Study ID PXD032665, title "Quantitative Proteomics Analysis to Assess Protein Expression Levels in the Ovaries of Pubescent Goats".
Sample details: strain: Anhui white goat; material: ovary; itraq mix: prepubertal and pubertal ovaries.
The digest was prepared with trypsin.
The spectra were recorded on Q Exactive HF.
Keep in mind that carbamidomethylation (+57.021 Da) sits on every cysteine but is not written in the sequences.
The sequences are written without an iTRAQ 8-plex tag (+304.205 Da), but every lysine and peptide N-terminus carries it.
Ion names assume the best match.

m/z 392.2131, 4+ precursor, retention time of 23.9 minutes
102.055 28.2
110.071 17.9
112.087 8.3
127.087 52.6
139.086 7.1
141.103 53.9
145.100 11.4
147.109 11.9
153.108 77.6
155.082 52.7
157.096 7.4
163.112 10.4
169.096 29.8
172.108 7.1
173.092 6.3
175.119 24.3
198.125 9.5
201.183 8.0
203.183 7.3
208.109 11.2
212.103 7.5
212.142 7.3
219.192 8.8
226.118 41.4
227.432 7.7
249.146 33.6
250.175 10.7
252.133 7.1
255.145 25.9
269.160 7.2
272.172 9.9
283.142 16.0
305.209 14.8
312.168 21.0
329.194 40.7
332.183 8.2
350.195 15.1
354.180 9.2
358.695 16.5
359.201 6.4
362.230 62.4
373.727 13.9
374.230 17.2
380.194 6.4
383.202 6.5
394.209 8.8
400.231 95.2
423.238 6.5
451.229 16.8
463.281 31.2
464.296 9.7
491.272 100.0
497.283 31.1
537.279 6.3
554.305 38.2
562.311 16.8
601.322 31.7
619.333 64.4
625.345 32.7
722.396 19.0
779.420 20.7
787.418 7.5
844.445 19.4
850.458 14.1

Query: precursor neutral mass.
By the relation M = (m/z − 1.00728) × 4, M is 1564.823 Da.

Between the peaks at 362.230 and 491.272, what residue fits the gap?
That is a gap of 129.042, so it matches glutamate (E) (residue mass 129.043).

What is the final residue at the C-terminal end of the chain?
R = arginine.

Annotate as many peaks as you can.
[(175.119, "y1 +R"), (272.172, "y2 +P"), (329.194, "y3 +G"), (400.231, "y4 +A"), (497.283, "y5 +P"), (249.146, "y5^2"), (554.305, "y6 +G"), (625.345, "y7 +A"), (722.396, "y8 +P"), (779.420, "y9 +G"), (850.458, "y10 +A"), (362.230, "b1 +G"), (491.272, "b2 +E"), (562.311, "b3 +A"), (619.333, "b4 +G"), (787.418, "b6 +PA"), (844.445, "b7 +G"), (255.145, "y2-17"), (312.168, "y3-17"), (383.202, "y4-17"), (537.279, "y6-17"), (601.322, "b4-18"), (463.281, "a2"), (127.087, "internal GP-28"), (141.103, "internal PA-28"), (155.082, "internal GP"), (169.096, "internal PA"), (226.118, "internal AGP"), (283.142, "internal GPAG"), (394.209, "internal PAGPA"), (451.229, "internal PAGPAG"), (102.055, "immonium E"), (112.087, "immonium R-17")]

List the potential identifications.
GEAGPAGPAGPAGPR (prob. 0.99)

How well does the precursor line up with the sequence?
The m/z should be 392.2139 in theory, so the error is -2.0 ppm.

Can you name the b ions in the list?
b1, b2, b3, b4, b6 and b7.

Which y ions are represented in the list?
y1, y2, y3, y4, y5, y6, y7, y8, y9 and y10.

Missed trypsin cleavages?
Count: 0.